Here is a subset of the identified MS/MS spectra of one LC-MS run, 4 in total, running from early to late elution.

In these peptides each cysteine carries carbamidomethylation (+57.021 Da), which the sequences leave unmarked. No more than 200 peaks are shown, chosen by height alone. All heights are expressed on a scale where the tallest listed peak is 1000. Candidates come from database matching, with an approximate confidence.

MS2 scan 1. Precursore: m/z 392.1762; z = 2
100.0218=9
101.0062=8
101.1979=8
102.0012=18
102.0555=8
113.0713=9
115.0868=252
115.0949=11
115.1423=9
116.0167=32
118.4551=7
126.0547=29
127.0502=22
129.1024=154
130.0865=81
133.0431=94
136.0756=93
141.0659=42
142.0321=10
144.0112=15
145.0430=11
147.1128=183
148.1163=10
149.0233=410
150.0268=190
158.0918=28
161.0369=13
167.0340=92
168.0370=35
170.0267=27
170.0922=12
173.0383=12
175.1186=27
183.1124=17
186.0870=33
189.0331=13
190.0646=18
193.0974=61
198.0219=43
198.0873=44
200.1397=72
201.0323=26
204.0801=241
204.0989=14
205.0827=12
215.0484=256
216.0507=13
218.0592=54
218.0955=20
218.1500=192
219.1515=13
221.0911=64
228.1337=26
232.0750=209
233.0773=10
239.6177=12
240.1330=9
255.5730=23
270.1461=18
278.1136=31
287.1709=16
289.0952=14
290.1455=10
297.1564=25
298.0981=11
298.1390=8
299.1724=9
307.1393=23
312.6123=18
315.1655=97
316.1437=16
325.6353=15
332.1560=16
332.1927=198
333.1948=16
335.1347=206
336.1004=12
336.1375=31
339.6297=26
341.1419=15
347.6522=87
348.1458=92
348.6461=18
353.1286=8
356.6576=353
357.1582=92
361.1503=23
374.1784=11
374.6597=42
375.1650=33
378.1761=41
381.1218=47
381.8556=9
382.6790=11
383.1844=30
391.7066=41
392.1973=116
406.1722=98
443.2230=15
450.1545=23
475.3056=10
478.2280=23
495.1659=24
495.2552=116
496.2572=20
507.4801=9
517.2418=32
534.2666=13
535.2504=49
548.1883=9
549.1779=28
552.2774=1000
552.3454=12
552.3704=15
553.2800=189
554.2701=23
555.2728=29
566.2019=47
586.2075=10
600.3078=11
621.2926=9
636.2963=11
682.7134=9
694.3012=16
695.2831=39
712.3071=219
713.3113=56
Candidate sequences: {"ACGYNAK": 0.99}
Marked peaks: 129.1024 -> y1-H2O | 130.0865 -> y1-NH3 | 133.0431 -> immonium C(cam) | 136.0756 -> immonium Y | 147.1128 -> y1 | 148.1163 -> y1 isotope | 158.0918 -> NA-CO internal | 186.0870 -> NA internal | 190.0646 -> CG-CO internal | 193.0974 -> GY-CO internal | 200.1397 -> y2-H2O | 204.0801 -> a2 | 205.0827 -> a2 isotope | 218.0592 -> CG internal | 218.1500 -> y2 | 219.1515 -> y2 isotope | 221.0911 -> GY internal | 232.0750 -> b2 | 233.0773 -> b2 isotope | 239.6177 -> y4-NH3^2 | 278.1136 -> YN internal | 289.0952 -> b3 | 315.1655 -> y3-NH3 | 332.1927 -> y3 | 333.1948 -> y3 isotope | 335.1347 -> GYN internal | 336.1375 -> GYN internal isotope | 348.1458 -> y6-NH3^2 | 348.6461 -> y6-NH3^2 isotope | 356.6576 -> y6^2 | 357.1582 -> y6^2 isotope | 381.1218 -> CGY internal | 406.1722 -> GYNA internal | 478.2280 -> y4-NH3 | 495.1659 -> CGYN internal | 495.2552 -> y4 | 496.2572 -> y4 isotope | 535.2504 -> y5-NH3 | 548.1883 -> b5-H2O | 549.1779 -> b5-NH3 | 552.2774 -> y5 | 553.2800 -> y5 isotope | 566.2019 -> b5 | 695.2831 -> y6-NH3 | 712.3071 -> y6 | 713.3113 -> y6 isotope

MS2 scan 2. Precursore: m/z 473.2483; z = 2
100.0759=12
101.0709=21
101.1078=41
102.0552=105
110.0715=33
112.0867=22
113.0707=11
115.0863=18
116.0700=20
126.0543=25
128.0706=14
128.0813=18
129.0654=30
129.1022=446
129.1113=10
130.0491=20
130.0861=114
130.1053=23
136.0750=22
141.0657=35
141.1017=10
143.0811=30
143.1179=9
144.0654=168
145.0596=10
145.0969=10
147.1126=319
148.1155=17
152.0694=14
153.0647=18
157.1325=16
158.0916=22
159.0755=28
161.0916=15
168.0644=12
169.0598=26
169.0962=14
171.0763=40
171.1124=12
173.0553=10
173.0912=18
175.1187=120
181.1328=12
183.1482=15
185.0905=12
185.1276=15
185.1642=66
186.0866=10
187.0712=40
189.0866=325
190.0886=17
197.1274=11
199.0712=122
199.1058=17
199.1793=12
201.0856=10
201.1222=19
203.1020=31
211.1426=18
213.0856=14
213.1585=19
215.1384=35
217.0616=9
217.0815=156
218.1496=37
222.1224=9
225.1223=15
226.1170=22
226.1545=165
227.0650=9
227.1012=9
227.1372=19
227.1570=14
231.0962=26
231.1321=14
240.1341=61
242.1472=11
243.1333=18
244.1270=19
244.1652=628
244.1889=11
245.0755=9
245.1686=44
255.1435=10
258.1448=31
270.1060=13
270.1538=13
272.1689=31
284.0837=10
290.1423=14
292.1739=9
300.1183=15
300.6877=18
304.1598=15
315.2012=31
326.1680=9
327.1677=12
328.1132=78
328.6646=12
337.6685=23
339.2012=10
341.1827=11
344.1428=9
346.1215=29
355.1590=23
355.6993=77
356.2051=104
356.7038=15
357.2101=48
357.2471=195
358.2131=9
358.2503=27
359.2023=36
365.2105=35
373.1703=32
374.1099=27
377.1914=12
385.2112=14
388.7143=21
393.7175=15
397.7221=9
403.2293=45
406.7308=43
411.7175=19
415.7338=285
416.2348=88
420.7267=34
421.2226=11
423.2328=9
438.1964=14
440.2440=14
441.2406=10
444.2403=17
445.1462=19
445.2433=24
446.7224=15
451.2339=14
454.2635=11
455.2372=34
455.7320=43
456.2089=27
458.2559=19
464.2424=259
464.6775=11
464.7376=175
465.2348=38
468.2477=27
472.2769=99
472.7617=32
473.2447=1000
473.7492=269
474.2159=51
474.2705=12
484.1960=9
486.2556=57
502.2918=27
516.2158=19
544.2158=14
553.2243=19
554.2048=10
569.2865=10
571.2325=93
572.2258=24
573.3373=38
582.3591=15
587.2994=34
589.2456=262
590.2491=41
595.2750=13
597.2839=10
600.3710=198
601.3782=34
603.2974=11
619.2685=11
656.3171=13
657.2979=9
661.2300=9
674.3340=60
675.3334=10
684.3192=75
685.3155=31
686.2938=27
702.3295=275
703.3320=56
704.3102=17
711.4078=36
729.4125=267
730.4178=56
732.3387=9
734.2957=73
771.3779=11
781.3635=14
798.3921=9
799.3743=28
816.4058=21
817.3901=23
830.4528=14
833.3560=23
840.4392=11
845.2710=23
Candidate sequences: {"DTEKDLPK": 0.99}
Marked peaks: 101.1078 -> immonium K | 102.0552 -> immonium E | 129.1022 -> y1-H2O | 130.0861 -> y1-NH3 | 147.1126 -> y1 | 148.1155 -> y1 isotope | 183.1482 -> LP-CO internal | 189.0866 -> a2 | 190.0886 -> a2 isotope | 199.0712 -> b2-H2O | 203.1020 -> TE-CO internal | 211.1426 -> LP internal | 213.0856 -> TE-H2O internal | 217.0815 -> b2 | 226.1545 -> y2-H2O | 227.1372 -> y2-NH3 | 231.0962 -> TE internal | 240.1341 -> EK-H2O internal | 244.1270 -> KD internal | 244.1652 -> y2 | 245.1686 -> y2 isotope | 258.1448 -> EK internal | 292.1739 -> y5-NH3^2 | 300.6877 -> y5^2 | 326.1680 -> DLP internal | 328.1132 -> b3-H2O | 346.1215 -> b3 | 355.1590 -> EKD-H2O internal | 356.2051 -> y6-H2O^2 | 356.7038 -> y6-H2O^2 isotope | 357.2101 -> KDL internal | 357.2471 -> y3 | 358.2131 -> KDL internal isotope | 358.2503 -> y3 isotope | 365.2105 -> y6^2 | 373.1703 -> EKD internal | 406.7308 -> y7-H2O^2 | 415.7338 -> y7^2 | 416.2348 -> y7^2 isotope | 454.2635 -> y4-H2O | 456.2089 -> b4-H2O | 464.2424 -> precursor-H2O^2 | 464.7376 -> precursor-NH3^2 | 465.2348 -> precursor-NH3^2 isotope | 473.2447 -> precursor^2 | 473.7492 -> precursor^2 isotope | 474.2159 -> TEKD internal | 486.2556 -> EKDL internal | 571.2325 -> b5-H2O | 582.3591 -> y5-H2O | 589.2456 -> b5 | 590.2491 -> b5 isotope | 600.3710 -> y5 | 601.3782 -> y5 isotope | 674.3340 -> a6 | 675.3334 -> a6 isotope | 684.3192 -> b6-H2O | 702.3295 -> b6 | 703.3320 -> b6 isotope | 711.4078 -> y6-H2O | 729.4125 -> y6 | 730.4178 -> y6 isotope | 799.3743 -> b7 | 830.4528 -> y7

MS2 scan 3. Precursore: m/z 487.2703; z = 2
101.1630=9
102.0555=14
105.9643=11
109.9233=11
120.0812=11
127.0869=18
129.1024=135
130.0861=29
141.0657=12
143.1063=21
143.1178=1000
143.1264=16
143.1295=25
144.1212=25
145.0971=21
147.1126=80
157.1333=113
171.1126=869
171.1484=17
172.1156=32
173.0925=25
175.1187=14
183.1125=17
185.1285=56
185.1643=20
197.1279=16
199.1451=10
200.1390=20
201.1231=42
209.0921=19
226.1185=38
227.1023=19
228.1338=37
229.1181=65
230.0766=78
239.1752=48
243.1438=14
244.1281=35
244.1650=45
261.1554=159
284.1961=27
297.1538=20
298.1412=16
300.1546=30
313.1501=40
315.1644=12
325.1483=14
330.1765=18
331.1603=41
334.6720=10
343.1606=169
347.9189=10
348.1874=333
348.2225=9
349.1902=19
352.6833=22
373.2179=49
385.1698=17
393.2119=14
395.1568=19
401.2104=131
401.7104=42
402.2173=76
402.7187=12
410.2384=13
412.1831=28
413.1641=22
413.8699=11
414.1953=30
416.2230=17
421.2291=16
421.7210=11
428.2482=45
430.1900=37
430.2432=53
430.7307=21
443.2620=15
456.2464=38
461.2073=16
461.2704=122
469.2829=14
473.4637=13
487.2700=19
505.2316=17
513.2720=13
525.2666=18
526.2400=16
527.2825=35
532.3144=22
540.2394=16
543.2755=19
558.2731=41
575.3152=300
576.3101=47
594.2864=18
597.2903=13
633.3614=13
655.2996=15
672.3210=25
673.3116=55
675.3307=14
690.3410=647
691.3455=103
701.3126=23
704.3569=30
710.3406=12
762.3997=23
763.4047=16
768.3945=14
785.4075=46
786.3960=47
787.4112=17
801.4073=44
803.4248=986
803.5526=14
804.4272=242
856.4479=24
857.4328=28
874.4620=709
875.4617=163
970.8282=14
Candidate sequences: {"VALDNLSNK": 0.99}
Marked peaks: 129.1024 -> y1-H2O | 130.0861 -> y1-NH3 | 143.1178 -> a2 | 144.1212 -> a2 isotope | 147.1126 -> y1 | 157.1333 -> AL-CO internal | 171.1126 -> b2 | 172.1156 -> b2 isotope | 183.1125 -> LS-H2O internal | 185.1285 -> AL internal | 200.1390 -> NL-CO internal | 201.1231 -> LS internal | 228.1338 -> NL internal | 229.1181 -> LD internal | 230.0766 -> DN internal | 243.1438 -> y2-H2O | 244.1281 -> y2-NH3 | 261.1554 -> y2 | 284.1961 -> b3 | 297.1538 -> NLS-H2O internal | 300.1546 -> ALD internal | 315.1644 -> NLS internal | 330.1765 -> y3-H2O | 331.1603 -> y3-NH3 | 343.1606 -> LDN internal | 348.1874 -> y3 | 349.1902 -> y3 isotope | 393.2119 -> y7-H2O^2 | 414.1953 -> ALDN internal | 430.1900 -> DNLS internal | 443.2620 -> y4-H2O | 456.2464 -> LDNL internal | 461.2704 -> y4 | 487.2700 -> precursor^2 | 575.3152 -> y5 | 673.3116 -> y6-NH3 | 690.3410 -> y6 | 691.3455 -> y6 isotope | 785.4075 -> y7-H2O | 786.3960 -> y7-NH3 | 803.4248 -> y7 | 804.4272 -> y7 isotope | 856.4479 -> y8-H2O | 857.4328 -> y8-NH3 | 874.4620 -> y8 | 875.4617 -> y8 isotope

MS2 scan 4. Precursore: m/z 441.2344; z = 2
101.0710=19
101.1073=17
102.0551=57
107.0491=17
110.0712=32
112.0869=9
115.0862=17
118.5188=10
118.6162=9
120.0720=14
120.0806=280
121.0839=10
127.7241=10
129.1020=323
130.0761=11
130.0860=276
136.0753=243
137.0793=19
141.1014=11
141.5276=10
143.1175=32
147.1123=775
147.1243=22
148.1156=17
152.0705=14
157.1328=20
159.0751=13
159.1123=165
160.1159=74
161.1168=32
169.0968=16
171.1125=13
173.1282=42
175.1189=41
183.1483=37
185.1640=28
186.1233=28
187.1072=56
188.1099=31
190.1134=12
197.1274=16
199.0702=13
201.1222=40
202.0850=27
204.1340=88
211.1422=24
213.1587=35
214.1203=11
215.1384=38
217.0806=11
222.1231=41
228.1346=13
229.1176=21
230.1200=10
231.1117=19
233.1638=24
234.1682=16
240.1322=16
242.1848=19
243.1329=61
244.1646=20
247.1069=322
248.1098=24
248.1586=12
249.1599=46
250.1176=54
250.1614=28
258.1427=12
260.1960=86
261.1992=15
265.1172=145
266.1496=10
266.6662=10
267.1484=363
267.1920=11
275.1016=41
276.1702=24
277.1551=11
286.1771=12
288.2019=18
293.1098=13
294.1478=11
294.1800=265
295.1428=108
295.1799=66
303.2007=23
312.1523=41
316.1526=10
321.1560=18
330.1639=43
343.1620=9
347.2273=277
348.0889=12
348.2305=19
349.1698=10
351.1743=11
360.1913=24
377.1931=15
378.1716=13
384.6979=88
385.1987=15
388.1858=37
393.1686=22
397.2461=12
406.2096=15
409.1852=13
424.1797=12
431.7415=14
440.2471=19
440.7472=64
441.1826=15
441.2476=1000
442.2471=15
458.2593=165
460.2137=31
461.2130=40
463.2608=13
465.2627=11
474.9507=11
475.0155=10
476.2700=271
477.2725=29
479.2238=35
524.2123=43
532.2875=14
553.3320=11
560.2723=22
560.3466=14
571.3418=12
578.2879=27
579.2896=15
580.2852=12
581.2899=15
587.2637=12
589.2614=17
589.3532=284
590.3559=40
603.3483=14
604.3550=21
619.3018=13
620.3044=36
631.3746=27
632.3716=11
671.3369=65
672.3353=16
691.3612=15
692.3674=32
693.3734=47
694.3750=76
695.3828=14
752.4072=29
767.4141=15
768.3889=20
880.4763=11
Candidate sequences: {"EYLESLK": 0.99}
Marked peaks: 101.1073 -> immonium K | 102.0551 -> a1 | 129.1020 -> y1-H2O | 130.0860 -> y1-NH3 | 136.0753 -> immonium Y | 137.0793 -> immonium Y isotope | 147.1123 -> y1 | 148.1156 -> y1 isotope | 173.1282 -> SL-CO internal | 199.0702 -> ES-H2O internal | 201.1222 -> SL internal | 215.1384 -> LE-CO internal | 217.0806 -> ES internal | 242.1848 -> y2-H2O | 243.1329 -> LE internal | 249.1599 -> YL-CO internal | 260.1960 -> y2 | 261.1992 -> y2 isotope | 265.1172 -> a2 | 275.1016 -> b2-H2O | 277.1551 -> YL internal | 286.1771 -> y5-H2O^2 | 293.1098 -> b2 | 312.1523 -> LES-H2O internal | 330.1639 -> LES internal | 347.2273 -> y3 | 348.2305 -> y3 isotope | 388.1858 -> b3-H2O | 458.2593 -> y4-H2O | 476.2700 -> y4 | 477.2725 -> y4 isotope | 571.3418 -> y5-H2O | 589.3532 -> y5 | 590.3559 -> y5 isotope

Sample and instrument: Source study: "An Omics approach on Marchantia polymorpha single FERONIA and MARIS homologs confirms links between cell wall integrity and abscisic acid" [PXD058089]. Sample origin: Marchantia polymorpha. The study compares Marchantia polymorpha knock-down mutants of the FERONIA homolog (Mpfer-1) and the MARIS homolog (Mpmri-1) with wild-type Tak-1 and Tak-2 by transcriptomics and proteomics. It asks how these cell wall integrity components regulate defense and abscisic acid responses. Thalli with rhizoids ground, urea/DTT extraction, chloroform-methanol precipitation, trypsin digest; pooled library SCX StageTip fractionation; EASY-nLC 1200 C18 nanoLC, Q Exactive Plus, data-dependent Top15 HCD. Conditions of this sample: run type: fraction series; material: thallus with rhizoids; pooled conditions: Tak-1, Tak-2, Mpfer-1, Mpmri-1; extract: strong cation exchange fractionation; fraction: SCX fraction 5. Proteins were digested with trypsin. Spectra were recorded on Q Exactive Plus using HCD fragmentation.